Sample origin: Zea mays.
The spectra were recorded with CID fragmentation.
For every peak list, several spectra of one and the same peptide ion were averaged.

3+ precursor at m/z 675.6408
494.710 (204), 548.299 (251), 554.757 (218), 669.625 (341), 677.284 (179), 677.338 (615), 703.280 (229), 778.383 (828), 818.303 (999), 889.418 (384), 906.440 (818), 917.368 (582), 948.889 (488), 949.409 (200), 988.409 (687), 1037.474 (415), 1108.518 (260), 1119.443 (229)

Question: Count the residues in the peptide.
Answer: A total of 19 residues.

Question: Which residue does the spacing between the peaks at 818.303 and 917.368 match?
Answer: Taking the difference yields 99.065, in agreement with valine (V), residue mass 99.068.

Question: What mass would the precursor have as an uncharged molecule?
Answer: 2023.901 Da, which is the difference m/z − 1.00728 multiplied by 3.

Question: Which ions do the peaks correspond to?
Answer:
494.710  b_10++
548.299  y_5+
554.757  y_10++
669.625  precursor-H2O+++
677.338  y_6+
703.280  b_7+
778.383  y_7+
818.303  b_8+
889.418  y_8-NH3+
906.440  y_8+
917.368  b_9+
948.889  y_18++
988.409  b_10+
1037.474  y_9+
1108.518  y_10+
1119.443  b_11+

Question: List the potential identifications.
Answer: KSDADGEDVAMQTEESGKK (near certain)

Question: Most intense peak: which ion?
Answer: m/z 818.303 is due to b_8+, that is, the first 8 residues (KSDADGED), charge 1+.

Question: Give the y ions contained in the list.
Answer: y5, y6, y7, y8, y9, y10 and y18.

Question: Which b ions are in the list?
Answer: b7, b8, b9, b10 and b11.